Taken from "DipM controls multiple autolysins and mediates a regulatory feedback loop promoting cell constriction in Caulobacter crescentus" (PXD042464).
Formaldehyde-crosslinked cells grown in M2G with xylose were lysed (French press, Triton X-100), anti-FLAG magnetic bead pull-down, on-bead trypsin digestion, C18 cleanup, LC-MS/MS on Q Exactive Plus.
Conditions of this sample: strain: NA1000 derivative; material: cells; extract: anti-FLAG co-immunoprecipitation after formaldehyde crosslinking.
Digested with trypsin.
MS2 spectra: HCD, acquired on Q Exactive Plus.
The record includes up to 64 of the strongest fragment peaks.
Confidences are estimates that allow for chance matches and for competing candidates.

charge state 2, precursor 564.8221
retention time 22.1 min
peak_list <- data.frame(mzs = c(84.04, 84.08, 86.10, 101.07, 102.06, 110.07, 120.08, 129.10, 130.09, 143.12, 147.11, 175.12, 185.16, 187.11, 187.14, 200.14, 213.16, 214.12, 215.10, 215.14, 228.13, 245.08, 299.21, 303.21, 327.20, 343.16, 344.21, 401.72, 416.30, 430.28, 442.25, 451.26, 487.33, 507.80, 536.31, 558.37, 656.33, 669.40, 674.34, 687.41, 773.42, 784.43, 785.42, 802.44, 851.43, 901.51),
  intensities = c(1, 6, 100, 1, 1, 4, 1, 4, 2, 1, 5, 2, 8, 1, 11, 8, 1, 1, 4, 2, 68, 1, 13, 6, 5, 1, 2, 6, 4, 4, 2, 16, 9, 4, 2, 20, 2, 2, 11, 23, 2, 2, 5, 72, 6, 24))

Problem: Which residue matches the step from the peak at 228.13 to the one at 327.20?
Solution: The gap amounts to 99.07; the matching residue is valine (V) at residue mass 99.07.

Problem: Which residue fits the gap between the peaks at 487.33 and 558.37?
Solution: The distance between the peaks is 71.04, which fits the residue mass of alanine (A), 71.04.

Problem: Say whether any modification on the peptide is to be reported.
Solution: Negative.

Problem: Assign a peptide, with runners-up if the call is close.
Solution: GGLVDEAALRK, probability 99%

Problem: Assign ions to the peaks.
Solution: imm(E-H2O) 84.04; imm(K-NH3) 84.08; imm(L/I) 86.10; imm(E) 102.06; y1-H2O 129.10; y1-NH3 130.09; y1 147.11; int(LV-CO) 185.16; int(VD-CO) 187.11; a3 200.14; int(LV) 213.16; int(VD) 215.10; b3 228.13; int(DE) 245.08; a4 299.21; y2 303.21; b4 327.20; y6++ 344.21; y7++ 401.72; y3 416.30; y8-H2O++ 442.25; y8++ 451.26; y4 487.33; y9++ 507.80; y10++ 536.31; y5 558.37; y6-H2O 669.40; y6 687.41; y7-H2O 784.43; y7-NH3 785.42; y7 802.44; y8 901.51